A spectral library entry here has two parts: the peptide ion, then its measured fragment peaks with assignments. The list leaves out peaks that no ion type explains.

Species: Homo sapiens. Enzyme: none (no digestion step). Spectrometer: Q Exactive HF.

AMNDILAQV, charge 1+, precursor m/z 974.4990
<pre>
343.16; 187 = internal NDI
413.24; 159 = y4-NH3
430.27; 189 = y4
432.16; 669 = b4
517.25; 559 = a5
528.21; 190 = b5-NH3
545.24; 847 = b5
630.33; 221 = a6
641.30; 261 = b6-NH3
658.33; 999 = b6
712.34; 257 = b7-NH3
729.36; 830 = b7
840.39; 225 = b8-NH3
857.42; 549 = b8
</pre>
P(correct): 0.99